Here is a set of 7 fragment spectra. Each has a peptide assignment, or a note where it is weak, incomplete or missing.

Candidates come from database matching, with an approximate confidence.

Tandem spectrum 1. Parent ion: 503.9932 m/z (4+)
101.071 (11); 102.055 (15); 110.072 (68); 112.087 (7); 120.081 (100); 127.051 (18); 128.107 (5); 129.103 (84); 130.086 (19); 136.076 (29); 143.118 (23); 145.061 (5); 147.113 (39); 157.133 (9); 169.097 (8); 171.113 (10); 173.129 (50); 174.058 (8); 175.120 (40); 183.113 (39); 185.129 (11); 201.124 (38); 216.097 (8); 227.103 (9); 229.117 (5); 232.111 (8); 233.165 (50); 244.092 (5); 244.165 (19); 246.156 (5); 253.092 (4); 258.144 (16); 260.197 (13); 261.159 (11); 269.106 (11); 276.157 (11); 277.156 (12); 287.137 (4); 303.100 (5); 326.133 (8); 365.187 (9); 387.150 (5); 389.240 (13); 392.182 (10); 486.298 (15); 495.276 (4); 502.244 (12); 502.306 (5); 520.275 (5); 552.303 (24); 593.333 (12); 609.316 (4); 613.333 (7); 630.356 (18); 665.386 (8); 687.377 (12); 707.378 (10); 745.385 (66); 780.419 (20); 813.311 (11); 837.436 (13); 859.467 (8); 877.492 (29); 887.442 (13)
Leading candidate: C[Carbamidomethyl]VDHETALSISQAVHMSK [highly likely]
PTMs: carbamidomethylation on C1
Explained intensity: 25%
Bond coverage: 5 of 17
Annotation:
| m/z | ion |
|---|---|
| 129.103 | y1-H2O |
| 110.072 | Imm-H |
| 147.113 | y1 |
| 130.086 | y1-NH3 |
| 102.055 | Imm-E |
| 887.442 | y8 |
| 502.244 | y4 |
| 101.071 | Imm-Q |
| 813.311 | b7 |
| 365.187 | y3 |
| 232.111 | a2 |

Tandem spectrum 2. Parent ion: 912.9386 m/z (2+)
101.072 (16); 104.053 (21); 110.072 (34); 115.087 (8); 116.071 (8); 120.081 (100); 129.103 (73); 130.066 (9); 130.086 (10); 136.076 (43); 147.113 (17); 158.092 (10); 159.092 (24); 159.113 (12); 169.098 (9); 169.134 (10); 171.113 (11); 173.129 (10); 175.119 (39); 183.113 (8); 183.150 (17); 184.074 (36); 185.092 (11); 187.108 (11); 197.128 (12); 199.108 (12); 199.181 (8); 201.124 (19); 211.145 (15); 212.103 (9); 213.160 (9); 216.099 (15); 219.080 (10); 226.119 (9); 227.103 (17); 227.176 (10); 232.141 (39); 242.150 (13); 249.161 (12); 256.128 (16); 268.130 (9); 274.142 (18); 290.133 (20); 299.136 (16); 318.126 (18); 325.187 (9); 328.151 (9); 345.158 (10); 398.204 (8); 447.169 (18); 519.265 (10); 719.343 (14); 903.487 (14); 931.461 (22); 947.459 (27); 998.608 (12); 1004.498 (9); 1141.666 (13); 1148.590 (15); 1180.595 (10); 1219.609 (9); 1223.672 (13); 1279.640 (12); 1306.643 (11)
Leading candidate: MWEVMSSDNSVLASLR [highly likely]
PTMs: none
Explained intensity: 16%
Bond coverage: 5 of 15
Annotation:
| m/z | ion |
|---|---|
| 175.119 | y1 |
| 159.092 | Imm-W |
| 104.053 | Imm-M |
| 290.133 | a2 |
| 447.169 | b3 |
| 318.126 | b2 |
| 1148.590 | y11 |
| 1279.640 | y12 |
| 158.092 | y1-NH3 |

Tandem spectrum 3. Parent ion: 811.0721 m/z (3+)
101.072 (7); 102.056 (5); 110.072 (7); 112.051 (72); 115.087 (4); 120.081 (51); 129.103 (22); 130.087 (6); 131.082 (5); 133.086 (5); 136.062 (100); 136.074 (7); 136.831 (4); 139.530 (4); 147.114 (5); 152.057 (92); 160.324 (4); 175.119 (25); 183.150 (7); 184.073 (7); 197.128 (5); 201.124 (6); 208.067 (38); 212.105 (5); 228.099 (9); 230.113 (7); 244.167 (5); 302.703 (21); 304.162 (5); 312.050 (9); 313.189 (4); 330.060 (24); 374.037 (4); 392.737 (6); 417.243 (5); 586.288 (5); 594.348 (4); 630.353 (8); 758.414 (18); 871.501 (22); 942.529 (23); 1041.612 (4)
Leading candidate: S[Phospho]ASIAQVHDTATQVALQNVIER [about even]; or SAS[Phospho]IAQVHDTATQVALQNVIER [less likely]; or SASIAQVHDTAT[Phospho]QVALQNVIER [less likely]; or SASIAQVHDT[Phospho]ATQVALQNVIER [less likely]
The doubt is over which residue is modified.
Annotation under the best match:
| m/z | ion |
|---|---|
| 175.119 | y1 |
| 942.529 | y8 |
| 871.501 | y7 |
| 758.414 | y6 |
| 228.099 | b3-H3PO4 |
| 630.353 | y5 |
| 110.072 | Imm-H |
| 101.072 | Imm-Q |
| 417.243 | y3 |
| 304.162 | y2 |
| 102.056 | Imm-E |
| 1041.612 | y9 |

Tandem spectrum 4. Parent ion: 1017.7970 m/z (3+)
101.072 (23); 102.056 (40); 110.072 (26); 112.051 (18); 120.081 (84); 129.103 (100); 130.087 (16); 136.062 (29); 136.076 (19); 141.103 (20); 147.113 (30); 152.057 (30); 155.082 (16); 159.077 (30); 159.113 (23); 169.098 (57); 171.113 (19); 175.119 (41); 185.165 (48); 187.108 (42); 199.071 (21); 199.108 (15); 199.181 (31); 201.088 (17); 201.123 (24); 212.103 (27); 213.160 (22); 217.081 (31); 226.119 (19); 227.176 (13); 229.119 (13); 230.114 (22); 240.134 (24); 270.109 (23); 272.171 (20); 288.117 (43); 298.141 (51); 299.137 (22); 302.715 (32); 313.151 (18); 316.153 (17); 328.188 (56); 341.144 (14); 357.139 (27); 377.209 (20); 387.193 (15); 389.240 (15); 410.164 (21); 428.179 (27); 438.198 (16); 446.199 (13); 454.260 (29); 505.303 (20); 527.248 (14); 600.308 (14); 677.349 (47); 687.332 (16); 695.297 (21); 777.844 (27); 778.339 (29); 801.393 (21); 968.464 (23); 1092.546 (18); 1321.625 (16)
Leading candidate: VSEASAFSAASLDDVS[Phospho]LNDNSTIGDKTEK [less likely]; or VSEASAFS[Phospho]AASLDDVSLNDNSTIGDKTEK [less likely]; or VSEASAFSAAS[Phospho]LDDVSLNDNSTIGDKTEK [less likely]; or VSEAS[Phospho]AFSAASLDDVSLNDNSTIGDKTEK [less likely]
The doubt is over which residue is modified.
Annotation under the best match:
| m/z | ion |
|---|---|
| 129.103 | y1-H2O |
| 120.081 | Imm-F |
| 169.098 | b2-H2O |
| 298.141 | b3-H2O |
| 677.349 | y6 |
| 187.108 | b2 |
| 102.056 | Imm-E |
| 147.113 | y1 |
| 212.103 | internal-ASA-H2O |
| 159.113 | a2 |
| 230.114 | internal-ASA |
| 505.303 | y4 |
| 377.209 | y3 |
| 1092.546 | y10 |
| 316.153 | b3 |
| 130.087 | y1-NH3 |
| 1321.625 | y12 |
| 387.193 | b4 |
| 527.248 | b6-H2O |

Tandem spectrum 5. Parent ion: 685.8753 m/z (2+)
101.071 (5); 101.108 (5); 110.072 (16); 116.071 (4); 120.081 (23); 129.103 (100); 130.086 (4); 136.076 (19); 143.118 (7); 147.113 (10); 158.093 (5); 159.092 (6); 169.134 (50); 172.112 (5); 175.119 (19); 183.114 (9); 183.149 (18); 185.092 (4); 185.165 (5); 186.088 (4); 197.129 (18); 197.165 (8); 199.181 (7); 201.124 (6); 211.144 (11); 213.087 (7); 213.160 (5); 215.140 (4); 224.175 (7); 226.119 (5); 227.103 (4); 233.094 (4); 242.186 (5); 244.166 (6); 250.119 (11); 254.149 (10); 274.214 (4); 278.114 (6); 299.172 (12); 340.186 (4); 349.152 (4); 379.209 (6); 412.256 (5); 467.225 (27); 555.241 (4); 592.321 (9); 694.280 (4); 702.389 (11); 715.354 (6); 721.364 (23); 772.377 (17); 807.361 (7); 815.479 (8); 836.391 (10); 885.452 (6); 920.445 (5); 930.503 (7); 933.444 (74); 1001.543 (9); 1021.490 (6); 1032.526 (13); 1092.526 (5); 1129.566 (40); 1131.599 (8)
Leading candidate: KLPVPDENVFGR [almost certain]
PTMs: none
Explained intensity: 33%
Bond coverage: 7 of 11
Annotation:
| m/z | ion |
|---|---|
| 933.444 | y8 |
| 1129.566 | y10 |
| 467.225 | y8++ |
| 120.081 | Imm-F |
| 721.364 | y6 |
| 175.119 | y1 |
| 836.391 | y7 |
| 592.321 | y5 |
| 224.175 | b2-H2O |
| 379.209 | y3 |
| 158.093 | y1-NH3 |
| 242.186 | b2 |
| 101.108 | a1 |
| 555.241 | internal-PDENV |

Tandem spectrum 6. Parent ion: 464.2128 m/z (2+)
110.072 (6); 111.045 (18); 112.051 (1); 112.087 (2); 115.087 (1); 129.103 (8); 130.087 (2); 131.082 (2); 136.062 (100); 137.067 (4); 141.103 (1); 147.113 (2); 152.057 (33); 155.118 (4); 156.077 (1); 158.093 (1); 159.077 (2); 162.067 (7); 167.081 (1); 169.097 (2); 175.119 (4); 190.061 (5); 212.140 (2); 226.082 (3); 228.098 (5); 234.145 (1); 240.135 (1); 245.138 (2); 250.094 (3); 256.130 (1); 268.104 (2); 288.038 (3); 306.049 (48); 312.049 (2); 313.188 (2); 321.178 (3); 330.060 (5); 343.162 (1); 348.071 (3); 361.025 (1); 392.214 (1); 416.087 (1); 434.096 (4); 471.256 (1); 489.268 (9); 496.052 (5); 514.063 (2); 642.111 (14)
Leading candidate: TGS[Phospho]IPASSK [highly likely]
PTMs: phosphorylation on S3
Explained intensity: 11%
Bond coverage: 6 of 8
Annotation:
| m/z | ion |
|---|---|
| 489.268 | y5 |
| 129.103 | y1-H2O |
| 228.098 | b3-H3PO4 |
| 321.178 | y3 |
| 159.077 | b2 |
| 147.113 | y1 |
| 245.138 | y5++ |
| 130.087 | y1-NH3 |
| 131.082 | a2 |
| 392.214 | y4 |
| 471.256 | y5-H2O |
| 234.145 | y2 |

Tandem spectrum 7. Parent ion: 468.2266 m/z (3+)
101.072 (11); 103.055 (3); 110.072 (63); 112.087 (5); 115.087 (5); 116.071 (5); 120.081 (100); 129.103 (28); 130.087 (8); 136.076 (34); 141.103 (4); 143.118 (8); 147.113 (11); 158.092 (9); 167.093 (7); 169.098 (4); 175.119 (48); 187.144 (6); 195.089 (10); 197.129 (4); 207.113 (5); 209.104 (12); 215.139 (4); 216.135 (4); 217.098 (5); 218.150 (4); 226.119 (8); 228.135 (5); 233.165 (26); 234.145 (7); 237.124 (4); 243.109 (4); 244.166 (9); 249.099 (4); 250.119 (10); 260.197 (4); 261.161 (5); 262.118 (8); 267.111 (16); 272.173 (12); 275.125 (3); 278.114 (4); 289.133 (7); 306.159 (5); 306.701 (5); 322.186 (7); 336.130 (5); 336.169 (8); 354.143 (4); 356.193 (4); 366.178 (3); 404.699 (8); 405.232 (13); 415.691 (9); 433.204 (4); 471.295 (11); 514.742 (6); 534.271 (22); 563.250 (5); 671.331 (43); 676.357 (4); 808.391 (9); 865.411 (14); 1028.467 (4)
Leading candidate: LFNYGHHEVMR [almost certain]
PTMs: none
Explained intensity: 68%
Bond coverage: 9 of 10
Annotation:
| m/z | ion |
|---|---|
| 120.081 | Imm-F |
| 110.072 | Imm-H |
| 175.119 | y1 |
| 671.331 | y5 |
| 136.076 | Imm-Y |
| 233.165 | a2 |
| 534.271 | y4 |
| 267.111 | internal-HE |
| 865.411 | y7 |
| 405.232 | y3 |
| 195.089 | internal-GH |
| 250.119 | internal-NY-CO |
| 808.391 | y6 |
| 158.092 | y1-NH3 |
| 404.699 | y6++ |
| 336.169 | y5++ |
| 262.118 | internal-FN |
| 289.133 | y2-NH3 |
| 167.093 | internal-GH-CO |
| 514.742 | y8++ |
| 306.159 | y2 |
| 112.087 | Imm-R-NH3 |
| 563.250 | y9-NH3++ |
| 261.161 | b2 |
| 1028.467 | y8 |
| 433.204 | y7++ |
| 249.099 | internal-HE-H2O |
| 278.114 | internal-NY |
| 366.178 | internal-HEV |
| 275.125 | internal-HH |

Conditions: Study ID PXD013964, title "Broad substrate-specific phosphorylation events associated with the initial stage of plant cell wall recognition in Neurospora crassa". The sample under study is from Neurospora crassa. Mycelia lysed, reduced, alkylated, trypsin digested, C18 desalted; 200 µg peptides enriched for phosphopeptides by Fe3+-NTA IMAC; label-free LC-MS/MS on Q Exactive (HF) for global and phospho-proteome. Enzyme used for proteolysis: trypsin.